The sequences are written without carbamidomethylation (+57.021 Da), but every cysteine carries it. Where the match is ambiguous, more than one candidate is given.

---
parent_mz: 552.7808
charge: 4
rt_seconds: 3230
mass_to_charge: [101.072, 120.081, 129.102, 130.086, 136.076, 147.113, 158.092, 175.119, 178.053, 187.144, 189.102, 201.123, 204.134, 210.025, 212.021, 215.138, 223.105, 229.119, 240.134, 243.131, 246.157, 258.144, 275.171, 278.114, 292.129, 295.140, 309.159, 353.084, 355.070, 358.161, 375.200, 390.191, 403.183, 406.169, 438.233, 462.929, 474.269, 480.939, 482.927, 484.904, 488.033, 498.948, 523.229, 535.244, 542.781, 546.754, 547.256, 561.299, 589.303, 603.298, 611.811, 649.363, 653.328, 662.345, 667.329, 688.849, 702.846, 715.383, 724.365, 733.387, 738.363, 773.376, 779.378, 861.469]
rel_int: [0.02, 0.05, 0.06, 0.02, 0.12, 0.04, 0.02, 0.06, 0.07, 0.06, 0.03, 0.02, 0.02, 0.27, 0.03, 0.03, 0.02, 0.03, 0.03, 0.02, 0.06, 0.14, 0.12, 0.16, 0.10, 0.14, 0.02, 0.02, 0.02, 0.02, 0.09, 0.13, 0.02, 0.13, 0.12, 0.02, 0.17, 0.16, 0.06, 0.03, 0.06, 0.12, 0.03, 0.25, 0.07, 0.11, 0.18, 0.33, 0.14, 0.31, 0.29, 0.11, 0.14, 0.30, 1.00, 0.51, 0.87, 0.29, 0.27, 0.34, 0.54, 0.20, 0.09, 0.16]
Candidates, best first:
* SYTRRDPSELQAAATSVEAR (prob. 99%)
Molecular formula: C91H150N30O34; Monoisotopic mass: 2207.0931 Da; Precursor mass error: +0.5 ppm; Matched intensity: 53%; Cleavages seen: 12 of 19; Observed mass: 2207.094 Da; Order not shown by the fragments: S1-D6, P7-E9
Labelled peaks:
| m/z | ion |
|---|---|
| 175.119 | y1 +R |
| 246.157 | y2 +A |
| 375.200 | y3 +E |
| 474.269 | y4 +V |
| 561.299 | y5 +S |
| 662.345 | y6 +T |
| 733.387 | y7 +A |
| 438.233 | y9^2+ +AA |
| 779.378 | b6 |
| 390.191 | b6^2+ |
| 546.754 | b9^2+ +PSE |
| 603.298 | b10^2+ +L |
| 667.329 | b11^2+ +Q |
| 702.846 | b12^2+ +A |
| 738.363 | b13^2+ +A |
| 158.092 | y1-NH3 |
| 715.383 | y7-H2O |
| 223.105 | a2 |
| 201.123 | internal VE-CO |
| 229.119 | internal VE |
| 101.072 | imm. Q |
| 136.076 | imm. Y |

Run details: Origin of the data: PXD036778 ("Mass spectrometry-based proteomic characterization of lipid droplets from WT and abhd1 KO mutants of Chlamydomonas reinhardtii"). Taxonomy: Chlamydomonas reinhardtii. Conditions of this sample: material: isolated lipid droplets; treatment: nitrogen starvation; genotype: abhd1-2 knockout. Proteolysis: trypsin. Instrument | Q Exactive HF.